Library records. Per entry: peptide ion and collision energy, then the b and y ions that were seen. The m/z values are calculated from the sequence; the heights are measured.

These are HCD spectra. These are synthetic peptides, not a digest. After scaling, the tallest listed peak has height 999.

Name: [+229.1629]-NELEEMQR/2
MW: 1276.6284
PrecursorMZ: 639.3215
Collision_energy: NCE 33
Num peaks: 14
175.12 679 y1
303.18 60 y2
344.21 240 b1
434.22 480 y3
473.26 470 b2
563.26 400 y4
586.34 270 b3
692.30 110 y5
715.38 639 b4
805.39 250 y6
844.42 999 b5
934.43 140 y7
975.47 400 b6
1103.52 280 b7

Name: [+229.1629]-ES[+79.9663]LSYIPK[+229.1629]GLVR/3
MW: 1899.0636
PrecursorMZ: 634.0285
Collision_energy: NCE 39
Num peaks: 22
175.12 999 y1
274.19 70 y2
359.21 450 b1
387.27 30 y3
444.29 140 y4
449.81 589 y6++
506.35 200 y7++
526.21 70 b2
587.88 120 y8++
631.40 190 y9++
639.30 30 b3
687.94 210 y10++
726.33 40 b4
757.41 30 b9++
801.55 40 y5
863.48 30 b11++
889.39 20 b5
898.60 440 y6
1002.47 30 b6
1011.69 50 y7
1174.75 30 y8
1261.78 70 y9

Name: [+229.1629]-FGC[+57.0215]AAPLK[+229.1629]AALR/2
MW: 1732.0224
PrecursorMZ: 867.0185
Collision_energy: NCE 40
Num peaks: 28
175.12 979 y1
288.20 90 y2
359.24 130 y3
377.24 709 b1
430.28 320 y4
434.26 390 b2
499.34 150 y7++
570.38 80 y9++
594.29 729 b3
652.38 340 b8++
665.33 839 b4
678.90 70 y11++
687.90 260 b9++
723.42 370 b10++
736.36 999 b5
779.96 190 b11++
787.54 150 y5
833.42 60 b6
900.62 80 y6
946.50 170 b7
997.67 789 y7
1068.71 360 y8
1139.75 370 y9
1299.78 200 y10
1303.76 110 b8
1356.80 719 y11
1374.80 90 b9
1558.92 390 b11

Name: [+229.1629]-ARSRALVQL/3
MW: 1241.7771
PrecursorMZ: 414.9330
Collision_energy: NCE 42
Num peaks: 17
132.10 697 y1
229.16 186 b2++
272.67 46 b3++
301.21 139 b1
350.23 70 y6++
350.72 604 b4++
386.24 767 b5++
393.75 23 y7++
442.79 999 b6++
457.31 279 b2
492.32 488 b7++
543.35 70 y5
544.34 116 b3
556.35 46 b8++
700.44 46 b4
771.48 46 b5
884.56 70 b6

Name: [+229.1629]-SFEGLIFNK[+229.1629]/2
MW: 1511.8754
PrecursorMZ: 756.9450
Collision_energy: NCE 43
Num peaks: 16
317.20 779 b1
376.28 539 y1
464.27 330 b2
490.32 470 y2
593.31 589 b3
637.39 649 y3
650.33 999 b4
750.47 240 y4
763.42 939 b5
863.56 50 y5
876.50 350 b6
920.58 140 y6
1023.57 80 b7
1049.62 50 y7
1137.61 50 b8
1196.69 40 y8

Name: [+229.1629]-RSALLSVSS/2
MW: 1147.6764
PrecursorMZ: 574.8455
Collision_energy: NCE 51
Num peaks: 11
106.05 430 y1
193.08 420 y2
329.22 470 b4++
385.76 210 b5++
386.27 410 b1
429.27 90 b6++
473.30 240 b2
544.34 669 b3
657.42 999 b4
770.51 310 b5
857.54 150 b6

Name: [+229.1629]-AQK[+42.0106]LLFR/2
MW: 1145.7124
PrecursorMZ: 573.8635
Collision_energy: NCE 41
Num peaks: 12
175.12 949 y1
301.21 270 b1
322.19 160 y2
356.73 50 b4++
429.27 300 b2
435.27 110 y3
548.36 110 y4
599.37 999 b3
712.46 709 b4
718.46 80 y5
825.54 280 b5
846.52 140 y6

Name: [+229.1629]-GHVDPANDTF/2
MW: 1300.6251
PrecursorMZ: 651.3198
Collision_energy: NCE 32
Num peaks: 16
166.09 40 y1
267.13 70 y2
287.19 20 b1
368.20 130 b5++
403.72 120 b6++
424.25 140 b2
460.74 80 b7++
518.26 270 b8++
523.32 190 b3
568.78 50 b9++
638.35 999 b4
664.29 60 y6
735.40 30 b5
806.44 140 b6
920.48 80 b7
1035.51 70 b8

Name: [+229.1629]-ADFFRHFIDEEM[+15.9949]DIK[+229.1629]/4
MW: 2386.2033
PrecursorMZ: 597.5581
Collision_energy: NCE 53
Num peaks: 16
301.21 70 b1
335.18 20 b6+++
376.28 999 y1
416.23 350 b2
433.74 250 b5++
489.36 220 y2
502.27 130 b6++
563.30 130 b3
575.80 80 b7++
604.39 90 y3
632.35 20 b8++
689.86 120 b9++
710.37 70 b4
754.38 20 b10++
866.47 30 b5
986.50 10 y13++

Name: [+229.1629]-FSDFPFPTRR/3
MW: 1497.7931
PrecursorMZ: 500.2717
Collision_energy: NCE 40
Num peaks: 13
175.12 370 y1
265.16 100 y4++
338.70 30 y5++
377.24 70 b1
387.22 120 y6++
432.27 20 y3
460.76 150 y7++
464.27 80 b2
529.32 170 y4
579.30 999 b3
676.39 40 y5
726.37 280 b4
773.44 30 y6

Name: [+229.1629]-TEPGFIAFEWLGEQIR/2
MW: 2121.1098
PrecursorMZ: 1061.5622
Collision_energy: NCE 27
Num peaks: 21
175.12 130 y1
288.20 20 y2
331.22 150 b1
416.26 120 y3
460.26 999 b2
602.33 80 y5
614.33 40 b4
715.41 50 y6
761.40 120 b5
831.94 70 y14++
874.49 130 b6
901.49 180 y7
945.52 60 b7
1030.53 60 y8
1092.59 60 b8
1177.60 70 y9
1221.64 100 b9
1248.64 120 y10
1361.72 30 y11
1520.80 30 b11
1662.86 180 y14